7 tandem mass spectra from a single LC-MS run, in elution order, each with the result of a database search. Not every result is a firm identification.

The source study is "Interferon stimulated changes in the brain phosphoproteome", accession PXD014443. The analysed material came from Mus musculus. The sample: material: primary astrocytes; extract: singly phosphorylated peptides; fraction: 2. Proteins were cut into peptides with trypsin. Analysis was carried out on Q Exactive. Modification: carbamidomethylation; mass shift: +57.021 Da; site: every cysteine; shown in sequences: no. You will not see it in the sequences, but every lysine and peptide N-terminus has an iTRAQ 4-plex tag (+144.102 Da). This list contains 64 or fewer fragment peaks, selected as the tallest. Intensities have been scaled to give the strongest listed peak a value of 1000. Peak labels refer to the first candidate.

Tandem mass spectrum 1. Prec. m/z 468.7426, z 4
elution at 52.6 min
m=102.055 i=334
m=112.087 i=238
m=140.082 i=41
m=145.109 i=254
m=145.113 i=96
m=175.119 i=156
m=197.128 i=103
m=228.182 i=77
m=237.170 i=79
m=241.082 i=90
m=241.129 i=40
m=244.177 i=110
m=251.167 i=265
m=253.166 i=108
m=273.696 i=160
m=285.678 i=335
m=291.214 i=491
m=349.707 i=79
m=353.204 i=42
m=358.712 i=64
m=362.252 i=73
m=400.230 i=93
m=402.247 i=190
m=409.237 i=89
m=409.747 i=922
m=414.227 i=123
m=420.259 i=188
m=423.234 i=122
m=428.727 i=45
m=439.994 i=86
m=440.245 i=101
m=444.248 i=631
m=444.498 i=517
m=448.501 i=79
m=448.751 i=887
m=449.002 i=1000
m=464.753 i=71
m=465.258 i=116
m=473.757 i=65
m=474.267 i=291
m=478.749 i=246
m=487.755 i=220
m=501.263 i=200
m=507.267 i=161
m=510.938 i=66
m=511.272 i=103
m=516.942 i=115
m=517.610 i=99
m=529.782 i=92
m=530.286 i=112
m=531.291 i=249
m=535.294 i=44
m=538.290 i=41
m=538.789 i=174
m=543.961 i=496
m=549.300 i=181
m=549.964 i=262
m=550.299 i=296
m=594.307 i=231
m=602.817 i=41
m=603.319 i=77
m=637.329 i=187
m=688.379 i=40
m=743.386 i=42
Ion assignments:
- 102.055: imm E
- 112.087: imm R-NH3
- 145.109: intact tag
- 244.177: b1+
- 251.167: b3++
- 285.678: b4-H3PO4++
- 291.214: y1+
- 349.707: b5-H3PO4++
- 353.204: y4++
- 402.247: y2-H2O+
- 409.747: y5++
- 414.227: b6-H3PO4++
- 420.259: y2+
- 444.248: precursor-H3PO4++++
- 444.498: precursor-H3PO4++++ M+1
- 465.258: y6-H2O++
- 474.267: y6++
- 478.749: b7-H3PO4++
- 529.782: y7-H2O++
- 530.286: y7-H2O++ M+1
- 531.291: y3-H2O+
- 535.294: b8-H3PO4++
- 538.789: y7++
- 549.300: y3+
- 594.307: y8-NH3++
- 602.817: y8++
- 637.329: y9-H3PO4++
- 688.379: y4-NH3+
Best match: VTRS[+79.9663]QEELREEK
Posterior probability: 0.95
Runners-up: -

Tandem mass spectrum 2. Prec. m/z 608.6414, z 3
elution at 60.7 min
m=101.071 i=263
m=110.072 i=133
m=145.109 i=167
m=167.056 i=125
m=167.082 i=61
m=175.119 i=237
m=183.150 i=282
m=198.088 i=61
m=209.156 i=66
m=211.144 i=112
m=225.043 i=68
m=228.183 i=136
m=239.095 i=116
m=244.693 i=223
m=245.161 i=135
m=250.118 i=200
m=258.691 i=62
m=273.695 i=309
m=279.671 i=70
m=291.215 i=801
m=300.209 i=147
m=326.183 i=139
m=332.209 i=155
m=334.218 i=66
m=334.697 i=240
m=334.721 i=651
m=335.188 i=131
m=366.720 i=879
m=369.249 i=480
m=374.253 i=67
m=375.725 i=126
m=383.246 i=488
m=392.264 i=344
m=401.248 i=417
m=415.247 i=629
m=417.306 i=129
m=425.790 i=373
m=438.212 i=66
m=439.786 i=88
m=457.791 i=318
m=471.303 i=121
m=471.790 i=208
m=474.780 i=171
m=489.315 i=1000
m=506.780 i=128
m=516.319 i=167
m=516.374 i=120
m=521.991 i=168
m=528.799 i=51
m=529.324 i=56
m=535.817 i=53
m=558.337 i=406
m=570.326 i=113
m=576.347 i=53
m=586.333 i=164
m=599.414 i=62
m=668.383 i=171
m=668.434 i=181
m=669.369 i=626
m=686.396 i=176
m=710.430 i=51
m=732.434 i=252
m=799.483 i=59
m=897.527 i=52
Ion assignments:
- 101.071: imm Q
- 145.109: intact tag
- 183.150: int. PL-CO
- 209.156: b1++
- 211.144: int. PL
- 245.161: y3++
- 258.691: b2++
- 279.671: y4-H3PO4++
- 291.215: y1+
- 332.209: b3++
- 366.720: b4-H3PO4++
- 374.253: y2-H2O+
- 392.264: y2+
- 415.247: b5-H3PO4++
- 417.306: b1+
- 471.303: y3-H2O+
- 471.790: b6-H3PO4++
- 489.315: y3+
- 516.374: b2+
- 535.817: b7-H3PO4++
- 558.337: y4-H3PO4+
- 599.414: b3-CH4SO+
- 686.396: y5-H3PO4+
- 732.434: b4-H3PO4+
- 799.483: y6-H3PO4+
Best match: KVM[+15.9949]S[+79.9663]PLQS[+79.9663]PTK
Posterior probability: 0.99
Runners-up: -

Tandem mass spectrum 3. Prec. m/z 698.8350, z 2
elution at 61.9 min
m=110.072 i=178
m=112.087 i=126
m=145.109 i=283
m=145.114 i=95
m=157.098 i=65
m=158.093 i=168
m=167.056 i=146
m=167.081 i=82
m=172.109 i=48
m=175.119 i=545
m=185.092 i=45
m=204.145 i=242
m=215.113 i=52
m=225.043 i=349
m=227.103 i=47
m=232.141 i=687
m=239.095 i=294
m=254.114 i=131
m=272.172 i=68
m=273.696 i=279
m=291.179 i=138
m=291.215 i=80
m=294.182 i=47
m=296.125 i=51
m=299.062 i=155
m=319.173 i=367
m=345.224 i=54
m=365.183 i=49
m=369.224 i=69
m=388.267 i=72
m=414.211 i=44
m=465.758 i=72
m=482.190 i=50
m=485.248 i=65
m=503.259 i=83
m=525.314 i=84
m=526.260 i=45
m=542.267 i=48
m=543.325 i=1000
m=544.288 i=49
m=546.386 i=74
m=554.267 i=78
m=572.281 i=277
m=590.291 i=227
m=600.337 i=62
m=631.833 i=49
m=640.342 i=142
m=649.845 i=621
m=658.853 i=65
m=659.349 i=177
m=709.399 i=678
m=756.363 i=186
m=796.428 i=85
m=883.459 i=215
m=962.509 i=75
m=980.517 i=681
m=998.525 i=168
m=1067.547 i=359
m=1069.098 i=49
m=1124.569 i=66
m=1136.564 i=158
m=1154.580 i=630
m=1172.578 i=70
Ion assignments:
- 112.087: imm R-NH3
- 145.109: intact tag
- 157.098: int. SP-CO
- 158.093: y1-NH3+
- 167.081: int. SP-H2O
- 175.119: y1+
- 185.092: int. SP
- 204.145: a1+
- 215.113: y2-NH3+
- 232.141: b1+
- 291.179: a2+
- 319.173: b2+
- 345.224: y3+
- 485.248: b4-H2O+
- 503.259: b4+
- 525.314: y5-H2O+
- 543.325: y5+
- 572.281: b5-H2O+
- 590.291: b5+
- 649.845: precursor-H3PO4++
- 709.399: y7-H3PO4+
- 756.363: b7-H3PO4+
- 796.428: y8-H3PO4+
- 883.459: y9-H3PO4+
- 980.517: y10-H3PO4+
- 1067.547: b10-H3PO4+
- 1124.569: b11-H3PO4+
Best match: SSPSSPS[+79.9663]PTLGR
Posterior probability: 0.99
Runners-up: -

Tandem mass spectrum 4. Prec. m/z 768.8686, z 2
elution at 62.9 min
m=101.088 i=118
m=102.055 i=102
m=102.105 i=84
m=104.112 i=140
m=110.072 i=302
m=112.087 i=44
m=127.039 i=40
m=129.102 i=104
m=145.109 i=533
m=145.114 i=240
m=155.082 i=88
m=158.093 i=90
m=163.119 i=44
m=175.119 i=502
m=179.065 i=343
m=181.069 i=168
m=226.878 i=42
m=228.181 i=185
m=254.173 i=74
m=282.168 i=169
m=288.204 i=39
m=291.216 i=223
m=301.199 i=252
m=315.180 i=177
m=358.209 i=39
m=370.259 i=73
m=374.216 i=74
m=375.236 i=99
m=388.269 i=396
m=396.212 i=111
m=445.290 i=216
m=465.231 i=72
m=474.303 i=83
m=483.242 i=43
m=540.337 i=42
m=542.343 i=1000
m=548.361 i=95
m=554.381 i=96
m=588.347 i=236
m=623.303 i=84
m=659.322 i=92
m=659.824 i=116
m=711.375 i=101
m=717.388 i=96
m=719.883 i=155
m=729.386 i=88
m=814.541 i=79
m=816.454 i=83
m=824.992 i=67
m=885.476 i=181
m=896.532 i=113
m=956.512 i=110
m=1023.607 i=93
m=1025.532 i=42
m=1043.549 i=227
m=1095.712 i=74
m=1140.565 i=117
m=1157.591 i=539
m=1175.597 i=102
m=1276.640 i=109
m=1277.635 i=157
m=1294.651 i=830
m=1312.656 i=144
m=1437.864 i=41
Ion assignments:
- 102.055: imm E
- 110.072: imm H
- 112.087: imm R-NH3
- 145.109: intact tag
- 158.093: y1-NH3+
- 175.119: y1+
- 254.173: a1+
- 282.168: b1+
- 288.204: y2+
- 358.209: y3-NH3+
- 375.236: y3+
- 396.212: b2+
- 465.231: b3-H2O+
- 474.303: y4+
- 483.242: b3+
- 588.347: y5+
- 623.303: b5-H3PO4+
- 717.388: y6+
- 719.883: precursor-H3PO4++
- 816.454: y7+
- 885.476: y8-H3PO4+
- 956.512: y9-H3PO4+
- 1043.549: y10-H3PO4+
- 1157.591: y11-H3PO4+
Best match: HNSAS[+79.9663]VENVSLR
Posterior probability: 0.99
Runners-up: -

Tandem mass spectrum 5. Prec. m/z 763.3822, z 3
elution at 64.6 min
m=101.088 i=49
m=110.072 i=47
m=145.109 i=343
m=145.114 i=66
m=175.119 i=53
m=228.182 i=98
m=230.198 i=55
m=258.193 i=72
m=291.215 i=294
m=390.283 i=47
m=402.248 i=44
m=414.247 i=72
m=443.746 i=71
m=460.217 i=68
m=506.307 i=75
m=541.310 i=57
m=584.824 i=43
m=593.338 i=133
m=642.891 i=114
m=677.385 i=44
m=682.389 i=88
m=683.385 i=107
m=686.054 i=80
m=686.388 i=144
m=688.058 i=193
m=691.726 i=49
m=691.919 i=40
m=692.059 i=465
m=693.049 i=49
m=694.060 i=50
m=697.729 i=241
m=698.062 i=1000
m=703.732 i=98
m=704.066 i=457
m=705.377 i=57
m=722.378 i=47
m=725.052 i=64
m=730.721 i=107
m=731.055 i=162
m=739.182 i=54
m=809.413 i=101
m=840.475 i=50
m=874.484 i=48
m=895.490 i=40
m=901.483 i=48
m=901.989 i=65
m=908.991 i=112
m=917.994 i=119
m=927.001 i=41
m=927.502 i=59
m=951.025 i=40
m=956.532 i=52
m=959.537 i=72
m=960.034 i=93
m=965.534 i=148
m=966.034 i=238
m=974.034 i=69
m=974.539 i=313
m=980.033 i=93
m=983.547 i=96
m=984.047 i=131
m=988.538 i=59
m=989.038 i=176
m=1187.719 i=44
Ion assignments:
- 145.109: intact tag
- 230.198: a1+
- 258.193: b1+
- 291.215: y1+
- 402.248: y2-NH3+
- 414.247: b3-H3PO4+
- 506.307: y3+
- 541.310: y7++
- 584.824: y8++
- 593.338: y4+
- 705.377: y11-H3PO4++
- 722.378: y5+
- 730.721: precursor-H3PO4+++
- 731.055: precursor-H3PO4+++ M+1
- 809.413: y6+
Best match: LSS[+79.9663]LRAS[+79.9663]TSKSESSQK
Posterior probability: 0.30
Runners-up: LSS[+79.9663]LRAST[+79.9663]SKSESSQK, probability 0.25; LS[+79.9663]SLRAS[+79.9663]TSKSESSQK, probability 0.15; LS[+79.9663]SLRAST[+79.9663]SKSESSQK, probability 0.10
The doubt is over which residue is modified.

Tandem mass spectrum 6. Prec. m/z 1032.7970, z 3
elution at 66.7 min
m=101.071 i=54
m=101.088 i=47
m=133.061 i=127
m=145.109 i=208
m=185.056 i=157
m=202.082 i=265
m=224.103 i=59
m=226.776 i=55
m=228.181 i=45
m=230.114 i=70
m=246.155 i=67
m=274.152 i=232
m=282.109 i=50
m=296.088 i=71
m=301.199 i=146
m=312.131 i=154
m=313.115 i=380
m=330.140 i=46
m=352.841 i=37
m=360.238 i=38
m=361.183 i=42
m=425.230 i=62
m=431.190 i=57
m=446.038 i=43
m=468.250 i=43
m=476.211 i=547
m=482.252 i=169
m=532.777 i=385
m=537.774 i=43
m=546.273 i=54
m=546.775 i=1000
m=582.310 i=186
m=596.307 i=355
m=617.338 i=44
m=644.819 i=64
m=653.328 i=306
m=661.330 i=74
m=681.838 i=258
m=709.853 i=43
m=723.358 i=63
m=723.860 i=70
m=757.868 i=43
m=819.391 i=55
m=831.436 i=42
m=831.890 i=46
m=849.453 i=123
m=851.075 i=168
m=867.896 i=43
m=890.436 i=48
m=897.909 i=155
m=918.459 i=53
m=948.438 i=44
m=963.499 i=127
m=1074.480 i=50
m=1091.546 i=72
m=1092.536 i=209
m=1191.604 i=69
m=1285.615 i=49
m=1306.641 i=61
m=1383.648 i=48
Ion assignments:
- 101.071: imm Q
- 133.061: y1+
- 145.109: intact tag
- 202.082: y2-H3PO4+
- 230.114: int. TQ
- 246.155: a1+
- 274.152: b1+
- 330.140: y3-H3PO4+
- 360.238: int. KS
- 361.183: b2+
- 425.230: b5++
- 431.190: y4-H3PO4+
- 476.211: b3+
- 482.252: b6++
- 537.774: b7-H2O++
- 546.775: b7++
- 596.307: b8++
- 617.338: int. TKNE
- 644.819: b9-NH3++
- 653.328: b9++
- 681.838: b10++
- 723.358: b11-H2O++
- 723.860: b11-H2O++ M+1
- 831.436: b5-H2O+
- 831.890: b13-NH3++
- 849.453: b5+
- 897.909: b14++
- 963.499: b6+
- 1092.536: b7+
- 1191.604: b8+
Best match: ESDTKNEVNGTSEDIKSEGDTQS[+79.9663]N
Posterior probability: 0.80
Runners-up: ESDTKNEVNGTSEDIKSEGDT[+79.9663]QSN, probability 0.10; ESDTKNEVNGTSEDIKS[+79.9663]EGDTQSN, probability 0.05
The doubt is over which residue is modified.

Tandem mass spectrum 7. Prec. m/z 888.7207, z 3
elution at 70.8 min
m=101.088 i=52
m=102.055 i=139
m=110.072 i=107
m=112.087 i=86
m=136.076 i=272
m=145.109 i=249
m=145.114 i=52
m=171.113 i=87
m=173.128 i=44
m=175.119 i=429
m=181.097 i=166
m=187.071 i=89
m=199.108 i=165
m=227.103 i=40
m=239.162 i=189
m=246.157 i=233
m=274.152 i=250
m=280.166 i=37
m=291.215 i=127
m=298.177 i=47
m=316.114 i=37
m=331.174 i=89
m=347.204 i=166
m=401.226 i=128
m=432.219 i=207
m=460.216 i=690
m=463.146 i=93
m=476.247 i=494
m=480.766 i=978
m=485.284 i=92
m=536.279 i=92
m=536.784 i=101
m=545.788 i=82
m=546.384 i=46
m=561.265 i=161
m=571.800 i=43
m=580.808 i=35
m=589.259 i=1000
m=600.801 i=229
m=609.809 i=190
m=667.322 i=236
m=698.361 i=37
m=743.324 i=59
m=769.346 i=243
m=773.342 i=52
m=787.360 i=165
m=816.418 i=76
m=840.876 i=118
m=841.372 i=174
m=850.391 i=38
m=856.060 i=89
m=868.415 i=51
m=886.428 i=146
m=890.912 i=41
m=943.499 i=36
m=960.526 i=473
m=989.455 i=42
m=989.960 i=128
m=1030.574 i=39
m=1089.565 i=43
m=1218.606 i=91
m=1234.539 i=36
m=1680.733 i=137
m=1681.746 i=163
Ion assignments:
- 102.055: imm E
- 112.087: imm R-NH3
- 136.076: imm Y
- 145.109: intact tag
- 171.113: int. PT-CO
- 175.119: y1+
- 181.097: int. PT-H2O
- 187.071: int. GE
- 199.108: int. PT
- 227.103: int. EP
- 246.157: y2+
- 274.152: b1+
- 280.166: int. PTV-H2O
- 298.177: int. PTV
- 316.114: int. GEE
- 331.174: b2+
- 347.204: y3+
- 432.219: a3+
- 460.216: b3+
- 476.247: y4+
- 480.766: y7++
- 485.284: int. PKD
- 536.279: y8-H2O++
- 536.784: y8-H2O++ M+1
- 561.265: a4+
- 589.259: b4+
- 600.801: y9-H2O++
- 609.809: y9++
- 667.322: y10++
- 769.346: b6-H2O+
- 787.360: b6+
- 840.876: y13-H3PO4++
- 841.372: y13-H3PO4++ M+1
- 856.060: precursor-H3PO4+++
- 868.415: b7-H2O+
- 886.428: b7+
- 943.499: y7-NH3+
- 960.526: y7+
- 989.455: y16-H3PO4++
- 1089.565: y8+
- 1218.606: y9+
Best match: EGEEPTVYS[+79.9663]DDEEPKDETAR
Posterior probability: 0.99
Runners-up: -